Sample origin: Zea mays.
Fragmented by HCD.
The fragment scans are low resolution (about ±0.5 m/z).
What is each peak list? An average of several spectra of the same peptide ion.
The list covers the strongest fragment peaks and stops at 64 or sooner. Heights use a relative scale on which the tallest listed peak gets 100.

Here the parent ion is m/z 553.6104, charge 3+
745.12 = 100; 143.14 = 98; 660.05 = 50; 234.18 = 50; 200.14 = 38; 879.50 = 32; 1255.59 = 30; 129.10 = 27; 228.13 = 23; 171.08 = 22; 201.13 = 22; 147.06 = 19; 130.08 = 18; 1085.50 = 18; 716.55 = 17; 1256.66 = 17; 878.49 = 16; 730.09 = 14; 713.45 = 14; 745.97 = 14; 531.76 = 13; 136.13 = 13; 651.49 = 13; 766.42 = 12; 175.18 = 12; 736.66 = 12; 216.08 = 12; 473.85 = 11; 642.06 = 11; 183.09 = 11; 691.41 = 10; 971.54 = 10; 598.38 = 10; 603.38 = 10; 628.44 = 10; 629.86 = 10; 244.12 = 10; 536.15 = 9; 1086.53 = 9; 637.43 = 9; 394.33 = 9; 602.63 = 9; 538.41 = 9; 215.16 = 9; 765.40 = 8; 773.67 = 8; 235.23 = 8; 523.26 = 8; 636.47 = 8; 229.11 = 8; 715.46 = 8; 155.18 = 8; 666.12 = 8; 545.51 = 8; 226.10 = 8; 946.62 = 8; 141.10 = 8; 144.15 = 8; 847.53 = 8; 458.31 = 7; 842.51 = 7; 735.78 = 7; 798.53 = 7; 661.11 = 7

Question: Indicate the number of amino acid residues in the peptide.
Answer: Its length is 15 residues.

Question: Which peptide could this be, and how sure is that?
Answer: GLGLNEEVRPNMDSK
ID confidence: almost certain, 99%

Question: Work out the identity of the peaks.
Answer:
745.12 y13 2+
143.14 a2
660.05 y11 2+
234.18 y2
200.14 a3
129.10 y1-H2O
228.13 b3
171.08 b2
147.06 y1
716.55 y12 2+
713.45 b13 2+ or b7
175.18 y3 2+
216.08 y2-H2O
473.85 y8 2+
691.41 y6
538.41 y9 2+
946.62 y8
847.53 y7
735.78 y13-H2O 2+

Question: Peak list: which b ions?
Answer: b2 and b3.

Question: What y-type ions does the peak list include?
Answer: y1, y2, y3, y6, y7, y8, y9, y11, y12 and y13.